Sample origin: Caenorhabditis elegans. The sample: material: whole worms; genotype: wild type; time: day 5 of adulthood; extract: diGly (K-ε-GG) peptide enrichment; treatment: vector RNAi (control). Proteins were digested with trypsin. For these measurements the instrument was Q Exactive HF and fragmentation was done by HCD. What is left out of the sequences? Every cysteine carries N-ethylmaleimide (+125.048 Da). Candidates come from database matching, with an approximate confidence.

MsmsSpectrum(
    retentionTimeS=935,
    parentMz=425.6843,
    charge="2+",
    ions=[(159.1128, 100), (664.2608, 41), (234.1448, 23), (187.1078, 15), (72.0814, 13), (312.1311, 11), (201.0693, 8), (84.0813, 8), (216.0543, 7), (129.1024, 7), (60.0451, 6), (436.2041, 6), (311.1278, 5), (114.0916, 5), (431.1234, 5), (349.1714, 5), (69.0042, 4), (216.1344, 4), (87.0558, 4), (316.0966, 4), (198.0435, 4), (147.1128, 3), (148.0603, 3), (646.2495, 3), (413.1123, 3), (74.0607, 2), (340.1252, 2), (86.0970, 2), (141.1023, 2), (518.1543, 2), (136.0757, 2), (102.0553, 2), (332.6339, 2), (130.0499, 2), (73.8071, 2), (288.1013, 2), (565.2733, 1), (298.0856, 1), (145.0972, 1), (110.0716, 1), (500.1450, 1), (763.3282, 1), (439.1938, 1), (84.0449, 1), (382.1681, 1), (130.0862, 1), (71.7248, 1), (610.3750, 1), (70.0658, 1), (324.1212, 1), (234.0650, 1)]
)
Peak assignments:
ion	m/z
y1	147.1128
y2	234.1448
y3	349.1714
y4	436.2041
y5	664.2608
y5++	332.6339
y6	763.3282
y6++	382.1681
b2	187.1078
y1-H2O	129.1024
y1-NH3	130.0862
y2-H2O	216.1344
y5-H2O	646.2495
y5-NH3++	324.1212
a1	60.0451
a2	159.1128
CS-CO internal	288.1013
CS-H2O internal	298.0856
CS internal	316.0966
CSD-H2O internal	413.1123
CSD internal	431.1234
CSDS internal	518.1543
immonium V	72.0814
immonium K-NH3	84.0813
Matches:
1. SVCSDSK 0.99
Mods: only the fixed ones; Elemental formula: C33H55N9O15S; Calculated monoisotopic mass: 849.3538 Da; Intensity explained: 76%; Backbone bonds with an ion: 6 of 6; Neutral mass: 849.354 Da; Cleavage: one end was not made by the enzyme; Residues the ladder does not order: none